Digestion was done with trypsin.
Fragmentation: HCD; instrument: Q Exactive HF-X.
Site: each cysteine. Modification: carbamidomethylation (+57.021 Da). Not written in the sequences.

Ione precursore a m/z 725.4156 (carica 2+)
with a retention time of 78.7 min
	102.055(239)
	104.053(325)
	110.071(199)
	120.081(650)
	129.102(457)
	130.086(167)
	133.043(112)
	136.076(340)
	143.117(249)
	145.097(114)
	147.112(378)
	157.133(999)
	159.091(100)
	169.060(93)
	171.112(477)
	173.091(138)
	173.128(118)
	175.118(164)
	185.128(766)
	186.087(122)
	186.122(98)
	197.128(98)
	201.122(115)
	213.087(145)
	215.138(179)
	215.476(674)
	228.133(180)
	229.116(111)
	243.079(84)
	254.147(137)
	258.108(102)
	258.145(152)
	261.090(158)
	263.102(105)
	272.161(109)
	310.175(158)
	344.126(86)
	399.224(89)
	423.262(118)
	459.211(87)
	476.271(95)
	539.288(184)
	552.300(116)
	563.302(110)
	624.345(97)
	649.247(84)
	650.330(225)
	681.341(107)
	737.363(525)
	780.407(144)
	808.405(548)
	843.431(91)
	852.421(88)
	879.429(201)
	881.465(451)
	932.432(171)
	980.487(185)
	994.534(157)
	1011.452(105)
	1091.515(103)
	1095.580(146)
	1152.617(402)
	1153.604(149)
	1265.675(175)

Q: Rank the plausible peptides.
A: AILGTLTVEEIYK (0.99)

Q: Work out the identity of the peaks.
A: immonium E at 102.055 | y1-18 at 129.102 | y1-17 at 130.086 | immonium Y at 136.076 | y1 at 147.112 | a2 at 157.133 | b2 at 185.128 | internal-LGT-18 at 254.147 | internal-LGT at 272.161 | y2 at 310.175 | y3 at 423.262 | y9-18^2+ at 539.288 | y4 at 552.300 | y11-18^2+ at 624.345 | y5 at 681.341 | y6 at 780.407 | y7 at 881.465 | y8 at 994.534 | y9 at 1095.580 | y10 at 1152.617 | y11 at 1265.675

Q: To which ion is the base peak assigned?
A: You are looking at a2 at m/z 157.133, which corresponds to the first 2 residues (AI), charge 1+, minus CO.

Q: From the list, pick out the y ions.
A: y1, y2, y3, y4, y5, y6, y7, y8, y9, y10 and y11.

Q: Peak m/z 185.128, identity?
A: The m/z 185.128 peak is b2, meaning the first 2 residues (AI), charge 1+.